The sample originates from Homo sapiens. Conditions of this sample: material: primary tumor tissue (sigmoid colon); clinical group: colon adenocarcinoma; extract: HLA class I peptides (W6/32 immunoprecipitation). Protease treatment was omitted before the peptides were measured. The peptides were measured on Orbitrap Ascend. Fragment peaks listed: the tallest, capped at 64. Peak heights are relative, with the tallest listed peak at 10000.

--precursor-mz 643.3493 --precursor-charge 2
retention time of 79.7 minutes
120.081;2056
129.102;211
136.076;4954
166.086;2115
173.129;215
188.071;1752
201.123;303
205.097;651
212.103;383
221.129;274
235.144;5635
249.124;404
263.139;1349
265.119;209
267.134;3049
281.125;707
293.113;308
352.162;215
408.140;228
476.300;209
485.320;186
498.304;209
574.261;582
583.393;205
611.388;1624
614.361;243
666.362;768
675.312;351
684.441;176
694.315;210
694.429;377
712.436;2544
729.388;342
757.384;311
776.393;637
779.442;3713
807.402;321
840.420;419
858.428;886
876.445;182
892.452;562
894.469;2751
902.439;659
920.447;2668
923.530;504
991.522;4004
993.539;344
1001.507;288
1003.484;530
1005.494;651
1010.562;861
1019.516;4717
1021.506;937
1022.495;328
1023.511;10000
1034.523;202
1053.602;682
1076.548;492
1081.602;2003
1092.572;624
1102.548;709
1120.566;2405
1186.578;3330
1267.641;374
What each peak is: 205.097 = y1, 574.261 = y5, 675.312 = y6, 498.304 = b4, 611.388 = b5, 712.436 = b6, 923.530 = b8, 1010.562 = b9, 1081.602 = b10, 694.429 = b6-H2O, 993.539 = b9-NH3, 583.393 = a5, 684.441 = a6, 1053.602 = a10
Candidate peptides: {"REVIITPNSAW": "good, 90%"}
Modified residues: none | Elemental formula: C58H92N16O17 | Theoretical neutral mass: 1284.6826 Da | Mass error: +1.1 ppm | Matched intensity: 14% | Source protein: Golgi reassembly-stacking protein 2 (GORASP2, Q9H8Y8) | Protein positions: 174-184 | Observed mass: 1284.684 Da | Order not shown by the fragments: R1-I4, P7-N8
Another precursor seems to contribute: VYEDLRGSVTF [z=2] - 166.086 = y1, 263.139 = b2, 267.134 = y2, 666.362 = y6, 776.393 = b6, 779.442 = y7, 894.469 = y8, 920.447 = b8, 1019.516 = b9, 1023.511 = y9, 1120.566 = b10, 1186.578 = y10